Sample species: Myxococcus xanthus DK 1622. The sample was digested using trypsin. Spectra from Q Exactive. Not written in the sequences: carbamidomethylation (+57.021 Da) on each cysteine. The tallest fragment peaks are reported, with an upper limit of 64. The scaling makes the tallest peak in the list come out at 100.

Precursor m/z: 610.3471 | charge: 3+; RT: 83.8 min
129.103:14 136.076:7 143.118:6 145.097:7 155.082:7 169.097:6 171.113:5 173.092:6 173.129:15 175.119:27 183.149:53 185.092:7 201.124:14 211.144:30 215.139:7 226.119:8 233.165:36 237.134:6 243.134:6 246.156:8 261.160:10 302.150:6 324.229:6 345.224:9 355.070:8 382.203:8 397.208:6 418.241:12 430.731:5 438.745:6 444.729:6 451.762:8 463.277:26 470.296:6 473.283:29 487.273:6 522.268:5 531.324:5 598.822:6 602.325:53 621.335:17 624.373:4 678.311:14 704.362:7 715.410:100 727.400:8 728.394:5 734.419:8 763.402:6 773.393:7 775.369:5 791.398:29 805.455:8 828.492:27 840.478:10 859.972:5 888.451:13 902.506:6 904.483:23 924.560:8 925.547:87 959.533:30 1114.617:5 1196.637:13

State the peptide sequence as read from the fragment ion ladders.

The precursor sits at m/z 610.3471 with charge 3+, so the neutral mass is 1828.019 Da.

Stepping through the y ions from the C-terminus, beginning from water plus a proton (19.018):
y1 175.119: +156.101 = R
y2 246.156: +71.037 = A
y3 345.224: +99.068 = V
y4 473.283: +128.059 = Q
y5 602.325: +129.042 = E
y6 715.410: +113.085 = L/I
y7 828.492: +113.082 = L/I
y8 925.547: +97.055 = P
Gap from the last y ion to MH+: 903.48 = an unresolved gap

Reading the b ions from the N-terminus, with a proton (1.007) as the start:
b2 201.124: +200.117 = perhaps L/I + S, or T + V (order unknown)
b 678.311: +477.187 = an unresolved gap
b 791.398: +113.087 = L/I
b 904.483: +113.085 = L/I
b 1114.617: +210.134 = perhaps L/I + P (order unknown)

That gives [200.117][477.187]LLPLLEQVAR; these steps do not settle the rest. L = Leu or Ile.

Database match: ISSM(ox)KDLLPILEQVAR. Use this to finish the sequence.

IS accounts for the 200.117 gap (calc. 200.116).
SM(ox)KD accounts for the 477.187 gap (calc. 477.189).
The whole peptide comes to 1828.013 Da, against 1828.019 measured.

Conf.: 0.99
Peak assignments: 143.118 int VA-CO, 171.113 int VA, 173.129 a2, 175.119 y1, 183.149 int LP-CO, 201.124 b2, 211.144 int LP, 215.139 int LE-CO, 243.134 int LE, 246.156 y2, 324.229 int LLP, 345.224 y3, 463.277 y8^2, 470.296 int KDLL, 473.283 y4, 602.325 y5, 678.311 b6, 715.410 y6, 727.400 b7-CH4SO, 763.402 a7, 773.393 b7-H2O, 791.398 b7, 828.492 y7, 840.478 b8-CH4SO, 904.483 b8, 925.547 y8, 1114.617 b10